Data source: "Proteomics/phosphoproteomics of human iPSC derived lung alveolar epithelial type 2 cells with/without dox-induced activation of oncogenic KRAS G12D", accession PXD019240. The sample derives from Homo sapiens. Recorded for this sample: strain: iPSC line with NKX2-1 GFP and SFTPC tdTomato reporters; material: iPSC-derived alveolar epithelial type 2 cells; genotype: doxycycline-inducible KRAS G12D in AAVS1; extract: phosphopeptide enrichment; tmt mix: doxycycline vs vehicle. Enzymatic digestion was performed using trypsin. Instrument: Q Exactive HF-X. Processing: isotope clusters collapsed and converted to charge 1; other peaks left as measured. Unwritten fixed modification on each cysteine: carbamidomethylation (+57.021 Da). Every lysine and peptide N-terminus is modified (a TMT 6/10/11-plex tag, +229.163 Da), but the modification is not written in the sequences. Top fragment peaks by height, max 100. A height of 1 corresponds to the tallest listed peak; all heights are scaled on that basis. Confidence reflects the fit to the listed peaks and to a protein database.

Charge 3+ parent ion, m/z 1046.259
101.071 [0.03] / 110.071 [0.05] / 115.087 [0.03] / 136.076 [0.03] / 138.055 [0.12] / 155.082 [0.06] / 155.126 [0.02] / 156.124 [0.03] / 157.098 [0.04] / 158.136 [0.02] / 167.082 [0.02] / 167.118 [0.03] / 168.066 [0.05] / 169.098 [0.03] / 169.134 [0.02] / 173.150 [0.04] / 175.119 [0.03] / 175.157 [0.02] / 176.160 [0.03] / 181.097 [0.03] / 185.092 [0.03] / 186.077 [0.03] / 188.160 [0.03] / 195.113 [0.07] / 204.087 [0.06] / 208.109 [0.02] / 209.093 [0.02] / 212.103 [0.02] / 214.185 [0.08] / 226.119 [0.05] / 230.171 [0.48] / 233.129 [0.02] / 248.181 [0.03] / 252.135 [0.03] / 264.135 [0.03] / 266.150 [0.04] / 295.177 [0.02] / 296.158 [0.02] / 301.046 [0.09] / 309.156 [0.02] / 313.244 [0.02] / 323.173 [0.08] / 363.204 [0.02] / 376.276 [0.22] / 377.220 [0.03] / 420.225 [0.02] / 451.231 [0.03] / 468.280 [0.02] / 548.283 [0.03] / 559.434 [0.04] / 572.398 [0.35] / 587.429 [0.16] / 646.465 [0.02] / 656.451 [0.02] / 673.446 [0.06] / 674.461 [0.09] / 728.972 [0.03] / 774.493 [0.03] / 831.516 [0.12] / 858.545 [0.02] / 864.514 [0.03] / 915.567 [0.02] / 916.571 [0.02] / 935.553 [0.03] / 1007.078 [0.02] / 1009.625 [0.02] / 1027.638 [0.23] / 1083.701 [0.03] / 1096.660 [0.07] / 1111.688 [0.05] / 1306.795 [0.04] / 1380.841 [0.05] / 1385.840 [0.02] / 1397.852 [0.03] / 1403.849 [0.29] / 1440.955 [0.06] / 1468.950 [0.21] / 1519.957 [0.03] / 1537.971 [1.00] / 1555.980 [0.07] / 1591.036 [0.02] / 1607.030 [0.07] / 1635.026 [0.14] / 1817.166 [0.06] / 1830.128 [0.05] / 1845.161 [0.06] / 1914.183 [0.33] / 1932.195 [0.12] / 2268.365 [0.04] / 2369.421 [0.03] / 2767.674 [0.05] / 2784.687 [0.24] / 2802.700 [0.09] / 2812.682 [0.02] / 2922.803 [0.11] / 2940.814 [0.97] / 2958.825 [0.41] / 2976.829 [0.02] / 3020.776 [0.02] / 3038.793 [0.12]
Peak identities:
- y(1), 376.28
- y(3), 572.40
- y(4), 673.45
- y(5), 774.49
- y(6), 831.52
- y(8), 1027.64
- b(1), 587.43
- b(2), 674.46
- b(4), 858.55
- b(5), 915.57
- b(7), 1111.69
- b(8), 1468.95
- y(8)-H2O, 1009.63
- y(9)-H3PO4, 1096.66
- y(11)-H3PO4, 1306.80
- y(12)-H3PO4, 1403.85
- b(2)-H2O, 656.45
- b(9)-H3PO4, 1537.97
- b(10)-H3PO4, 1635.03
- b(12)-H3PO4, 1845.16
- a(1), 559.43
- a(2), 646.47
- a(7), 1083.70
- a(8), 1440.96
- cleaved tag, 230.17
- b(5) 13C, 916.57
Best candidate: KSPSGPVKS[Phospho]PPLS[Phospho]PVGTTPVK
Confidence in the match: firm
Close rivals: none close
Modifications: phosphorylation on S9 and phosphorylation on S13; Share of listed intensity explained: 44%; From protein: Ashwin (C2orf49, Q9BVC5); Location: 181-201; Order not fixed by the main ion series: P3-S4, P6-V7, S9-S13, P14-V15, P19-V20